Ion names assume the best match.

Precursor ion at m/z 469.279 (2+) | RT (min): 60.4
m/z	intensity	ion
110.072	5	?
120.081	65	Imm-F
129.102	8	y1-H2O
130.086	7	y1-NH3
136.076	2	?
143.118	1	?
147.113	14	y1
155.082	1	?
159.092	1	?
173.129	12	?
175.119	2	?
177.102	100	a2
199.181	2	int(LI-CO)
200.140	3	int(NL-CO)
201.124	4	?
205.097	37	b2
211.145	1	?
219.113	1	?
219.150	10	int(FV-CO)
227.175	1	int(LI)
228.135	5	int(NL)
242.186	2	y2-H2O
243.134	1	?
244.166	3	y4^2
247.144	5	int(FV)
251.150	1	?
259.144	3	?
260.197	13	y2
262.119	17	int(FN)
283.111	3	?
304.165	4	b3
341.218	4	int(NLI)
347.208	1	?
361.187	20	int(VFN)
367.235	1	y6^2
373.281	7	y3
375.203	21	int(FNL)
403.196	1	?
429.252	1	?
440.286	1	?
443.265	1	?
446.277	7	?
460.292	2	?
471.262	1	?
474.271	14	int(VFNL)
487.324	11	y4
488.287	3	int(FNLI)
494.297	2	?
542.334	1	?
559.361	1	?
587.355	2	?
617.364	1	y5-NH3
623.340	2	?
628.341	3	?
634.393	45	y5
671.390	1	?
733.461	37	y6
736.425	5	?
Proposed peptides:
1) GFVFNLIK, 0.99
Formula: C47H72N10O10
Explained intensity: 86%
Bonds covered: 6 of 7
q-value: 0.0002
Source protein: Dedicator of cytokinesis protein 8 (Dock8, Q8C147)
Protein positions: 1067-1074
Taxon: Mus musculus
Order not shown by the fragments: G1-F2

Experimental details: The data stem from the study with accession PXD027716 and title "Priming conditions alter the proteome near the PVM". Material from Mus musculus was analysed. The proteins had been digested by trypsin. The instrument in this experiment was Q Exactive HF; ions were fragmented by HCD.